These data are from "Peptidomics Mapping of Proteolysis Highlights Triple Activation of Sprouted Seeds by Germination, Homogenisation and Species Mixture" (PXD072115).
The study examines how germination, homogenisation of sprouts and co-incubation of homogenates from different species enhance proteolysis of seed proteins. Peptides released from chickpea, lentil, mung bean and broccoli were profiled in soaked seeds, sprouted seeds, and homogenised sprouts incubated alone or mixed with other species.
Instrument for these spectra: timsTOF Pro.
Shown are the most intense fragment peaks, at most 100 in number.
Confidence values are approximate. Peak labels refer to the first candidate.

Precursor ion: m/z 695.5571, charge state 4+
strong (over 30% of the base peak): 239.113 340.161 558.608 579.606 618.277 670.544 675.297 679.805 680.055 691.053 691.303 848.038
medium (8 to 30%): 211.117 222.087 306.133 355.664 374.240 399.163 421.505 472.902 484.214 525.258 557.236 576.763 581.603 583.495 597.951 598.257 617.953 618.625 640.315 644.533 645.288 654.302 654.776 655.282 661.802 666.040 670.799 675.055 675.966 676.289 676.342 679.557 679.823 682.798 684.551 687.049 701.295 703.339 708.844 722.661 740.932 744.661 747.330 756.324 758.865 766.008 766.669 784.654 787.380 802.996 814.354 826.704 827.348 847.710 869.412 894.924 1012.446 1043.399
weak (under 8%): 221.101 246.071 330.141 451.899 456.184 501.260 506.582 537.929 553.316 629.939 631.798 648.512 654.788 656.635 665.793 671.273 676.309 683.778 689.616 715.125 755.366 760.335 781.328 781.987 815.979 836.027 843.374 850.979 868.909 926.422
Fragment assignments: y4 at 374.24 | y16^2+ at 758.87 | y17^2+ +G at 787.38 | y17^3+ at 525.26 | y18^2+ +Y at 868.91 | y18^3+ at 579.61 | y19^2+ +D at 926.42 | y19^3+ at 617.95 | y21^2+ +GD at 1012.45 | y21^3+ at 675.30 | y25^3+ at 766.01 | y28^3+ +TGS at 847.71 | b2 +TH at 239.11 | b3 +T at 340.16 | b5 +GS at 484.21 | b7 +GG at 598.26 | b8 +G at 655.28 | b9 +T at 756.32 | b12 +GDD at 1043.40 | b2-18 at 221.10 | a2 at 211.12 | parent-64^4+ at 679.56 | parent-18^4+ at 691.05 | parent-17^4+ at 691.30 | parent-64^4+ isotope at 679.81 | parent-64^4+ 2nd isotope at 680.06
Ranking: {"THTGSGGGTGDDYGTHNTRGGGGM(ox)TGAVGK": "fairly high"}
Modified residues: oxidation on M24
Precursor mass error: -0.7 ppm
Explained intensity: 43%
Bond coverage: 11 of 29
Taxon: Cicer arietinum
Observed mass: 2778.199 Da
Peptide ends: one end was not made by the enzyme
Stretches of unproven order: T1-H2, G4-S5, G10-D11, T15-G26, A27-K30